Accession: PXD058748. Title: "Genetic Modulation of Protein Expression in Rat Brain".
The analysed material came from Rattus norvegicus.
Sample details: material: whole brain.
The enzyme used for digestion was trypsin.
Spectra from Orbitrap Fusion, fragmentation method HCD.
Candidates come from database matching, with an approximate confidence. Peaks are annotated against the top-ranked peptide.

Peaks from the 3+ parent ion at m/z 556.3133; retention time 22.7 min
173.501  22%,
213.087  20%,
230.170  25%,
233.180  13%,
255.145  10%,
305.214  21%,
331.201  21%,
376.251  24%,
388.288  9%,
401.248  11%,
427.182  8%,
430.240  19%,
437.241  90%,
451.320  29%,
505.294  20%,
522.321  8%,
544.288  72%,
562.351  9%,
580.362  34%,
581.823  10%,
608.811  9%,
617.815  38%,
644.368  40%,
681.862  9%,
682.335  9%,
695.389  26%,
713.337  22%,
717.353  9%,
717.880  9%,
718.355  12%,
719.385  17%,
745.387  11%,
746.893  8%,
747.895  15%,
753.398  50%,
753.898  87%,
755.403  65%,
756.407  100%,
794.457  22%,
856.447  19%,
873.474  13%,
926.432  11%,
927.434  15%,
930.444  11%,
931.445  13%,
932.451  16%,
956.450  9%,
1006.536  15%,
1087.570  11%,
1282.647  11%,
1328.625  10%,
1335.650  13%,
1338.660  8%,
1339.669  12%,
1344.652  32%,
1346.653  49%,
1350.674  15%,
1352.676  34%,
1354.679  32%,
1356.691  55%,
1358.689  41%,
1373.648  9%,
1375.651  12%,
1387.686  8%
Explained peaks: {"y1 +K(tmtpro)": 451.320, "y2 +E": 580.362, "y3 +D": 695.389, "y4 +V": 794.457, "y6 +PD": 1006.536, "y7++ +R": 581.823, "b1 +(tmtpro)-A": 376.251, "b2 +E": 505.294, "b3++ +R": 331.201, "b5 +PD": 873.474, "b5++": 437.241, "b7 +VD": 1087.570, "b7++": 544.288, "b8++ +E": 608.811, "y2-H2O": 562.351, "b3-NH3": 644.368, "b5-NH3": 856.447, "int(PDVD)": 427.182, "cleaved tag": 305.214}
Match: (tmtpro)-AERPDVDEK(tmtpro) (99%)
Mods: a TMTpro tag on the N-terminus and a TMTpro tag on K9; Elemental formula: C59[13C]14H121N15[15N]4O24; Monoisotopic mass: 1665.9183 Da; Precursor mass error: -0.1 ppm; Intensity explained: 33%; Precursor neutral mass: 1665.918 Da; Residues the ladder does not order: P4-D5